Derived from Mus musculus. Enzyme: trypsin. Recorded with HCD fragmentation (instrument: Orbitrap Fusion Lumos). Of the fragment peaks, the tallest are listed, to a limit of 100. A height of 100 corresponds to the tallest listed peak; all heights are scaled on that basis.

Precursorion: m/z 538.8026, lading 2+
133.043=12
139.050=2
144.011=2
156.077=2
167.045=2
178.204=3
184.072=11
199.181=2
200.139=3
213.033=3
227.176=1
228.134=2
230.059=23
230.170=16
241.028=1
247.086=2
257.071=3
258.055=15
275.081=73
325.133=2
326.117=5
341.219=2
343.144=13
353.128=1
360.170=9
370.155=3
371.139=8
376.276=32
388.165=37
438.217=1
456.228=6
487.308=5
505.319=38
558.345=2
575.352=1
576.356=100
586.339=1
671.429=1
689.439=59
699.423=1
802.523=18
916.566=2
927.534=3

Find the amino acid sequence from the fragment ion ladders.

The precursor, m/z 538.8026 with charge state 2+, has neutral mass 1075.591 Da.

The y ladder begins at 19.018 (water plus a proton) and is read from the C-terminus:
y1 376.276: +357.258 = K(+229.16)
y2 505.319: +129.043 = E
y3 576.356: +71.037 = A
y4 689.439: +113.083 = L/I
y5 802.523: +113.084 = L/I
y6 916.566: +114.043 = N
Last y -> MH+ (whole peptide): 160.03 = C(+57.02)

b-ion ladder, read starting at the N-terminus, from a single proton (1.007):
b2 275.081: +274.074 = a gap that could be C(+57.02) + N
b3 388.165: +113.084 = L/I

The assignment is C[+57.0215]NLLAEK[+229.1629], and calculation gives its mass as 1075.590 Da. The mass differences alone cannot distinguish L from I.

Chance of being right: 0.99
Peak identities:
- 133.043: a1
- 199.181: int LL-28
- 200.139: int NL-28
- 227.176: int LL
- 228.134: int NL
- 230.170: intact tag
- 247.086: a2
- 257.071: b2-18
- 258.055: b2-17
- 275.081: b2
- 341.219: int NLL
- 360.170: a3
- 370.155: b3-18
- 371.139: b3-17
- 376.276: y1
- 388.165: b3
- 487.308: y2-18
- 505.319: y2
- 558.345: y3-18
- 576.356: y3
- 671.429: y4-18
- 689.439: y4
- 802.523: y5
- 916.566: y6